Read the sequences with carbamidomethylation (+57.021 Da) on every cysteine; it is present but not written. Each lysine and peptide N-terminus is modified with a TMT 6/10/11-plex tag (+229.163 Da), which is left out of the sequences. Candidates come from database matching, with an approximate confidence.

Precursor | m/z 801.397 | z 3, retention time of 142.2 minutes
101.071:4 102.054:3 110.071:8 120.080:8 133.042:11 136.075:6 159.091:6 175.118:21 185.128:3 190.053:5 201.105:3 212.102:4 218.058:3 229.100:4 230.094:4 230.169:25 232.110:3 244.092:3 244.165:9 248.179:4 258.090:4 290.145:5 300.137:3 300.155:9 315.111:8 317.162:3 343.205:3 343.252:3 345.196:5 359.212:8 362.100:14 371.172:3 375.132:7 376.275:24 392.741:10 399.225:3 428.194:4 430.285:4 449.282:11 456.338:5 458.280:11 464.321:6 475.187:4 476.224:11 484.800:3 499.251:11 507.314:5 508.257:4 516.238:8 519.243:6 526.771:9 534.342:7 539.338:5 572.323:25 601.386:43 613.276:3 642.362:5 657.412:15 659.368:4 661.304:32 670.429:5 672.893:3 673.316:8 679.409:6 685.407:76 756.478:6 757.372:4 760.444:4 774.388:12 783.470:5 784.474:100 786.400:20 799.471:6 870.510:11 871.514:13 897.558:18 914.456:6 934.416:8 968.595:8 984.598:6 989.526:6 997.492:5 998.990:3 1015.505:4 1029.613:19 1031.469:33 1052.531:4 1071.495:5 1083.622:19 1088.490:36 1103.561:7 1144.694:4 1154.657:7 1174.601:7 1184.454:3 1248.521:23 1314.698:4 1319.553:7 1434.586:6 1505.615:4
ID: EVGGIVLAN[+0.9840]ACGPCIGQWDR (0.99)
Modified residues: deamidation on N9
Elemental formula: C100[13C]4H165N28[15N]O32S2
Share of listed intensity explained: 58%
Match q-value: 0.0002
Source protein: Aconitate hydratase, mitochondrial (ACO2, A0ABI8ADN6)
Species: Felis catus
Neutral mass: 2401.169 Da
Fragment assignments:
y1 175.118
y2 290.145
y3 476.224
y5 661.304
y6 774.388
y7 934.416
y8 1031.469
y8++ 516.238
y9 1088.490
y10 1248.521
y11 1319.553
y12 1434.586
y13 1505.615
b1 359.212
b2 458.280
b4 572.323
b5 685.407
b6 784.474
b7 897.558
b8 968.595
b9 1083.622
b10 1154.657
b11 1314.698
a2 430.285
a5 657.412
a6 756.478
int. LA 185.128
int. CG 218.058
int. PC-CO 230.094
int. PC 258.090
int. LAN[+0.9840] 300.155
int. CGP 315.111
int. PCI 371.172
int. VLAN[+0.9840] 399.225
int. GPCI 428.194
Imm-Q 101.071
Imm-E 102.054
Imm-C(cam) 133.042
Imm-W 159.091
cleaved tag 230.169

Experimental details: The sample originates from Felis catus. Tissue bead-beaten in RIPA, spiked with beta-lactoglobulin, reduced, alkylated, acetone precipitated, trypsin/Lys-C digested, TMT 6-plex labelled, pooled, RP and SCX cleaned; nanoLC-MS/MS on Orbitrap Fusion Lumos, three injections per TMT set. Recorded for this sample: material: kidney cortex. The sample was digested using trypsin. Mass spectrometer used: Orbitrap Fusion Lumos.